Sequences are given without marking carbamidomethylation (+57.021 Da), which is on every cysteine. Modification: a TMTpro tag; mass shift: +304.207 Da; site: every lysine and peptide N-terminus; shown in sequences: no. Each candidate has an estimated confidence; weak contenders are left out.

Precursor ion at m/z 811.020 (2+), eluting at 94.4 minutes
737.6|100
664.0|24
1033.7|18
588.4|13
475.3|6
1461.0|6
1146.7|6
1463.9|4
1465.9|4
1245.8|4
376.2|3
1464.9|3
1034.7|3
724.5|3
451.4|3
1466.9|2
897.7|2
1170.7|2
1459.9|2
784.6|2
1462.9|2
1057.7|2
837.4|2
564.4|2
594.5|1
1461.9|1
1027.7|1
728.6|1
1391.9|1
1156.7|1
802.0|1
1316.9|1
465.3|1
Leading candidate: AVLPVLCLK [99%]
Modifications: only the fixed ones
Calculated monoisotopic mass: 1620.0294 Da
Source protein: Flagellar hook-length control protein FliK (KY5_7610, A0A291QM47)
Position in protein: 71-79
Ions assigned:
* 451.4 = y1
* 564.4 = y2
* 724.5 = y3
* 1033.7 = y6
* 1146.7 = y7
* 1245.8 = y8
* 376.2 = b1
* 475.3 = b2
* 588.4 = b3
* 784.6 = b5
* 897.7 = b6
* 1057.7 = b7
* 1170.7 = b8
* 1034.7 = y6 iso1

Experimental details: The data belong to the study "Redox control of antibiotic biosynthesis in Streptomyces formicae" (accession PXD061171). Source organism: Streptomyces formicae. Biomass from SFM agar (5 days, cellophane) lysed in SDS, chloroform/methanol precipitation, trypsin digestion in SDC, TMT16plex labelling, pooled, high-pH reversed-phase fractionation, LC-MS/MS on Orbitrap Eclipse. Sample conditions: material: whole-cell biomass; medium: SFM agar; time: 5 days growth. Enzyme: trypsin. Tandem mass spectra were obtained on Orbitrap Eclipse by means of CID fragmentation. MS2 resolution: low (0.5 m/z tolerance).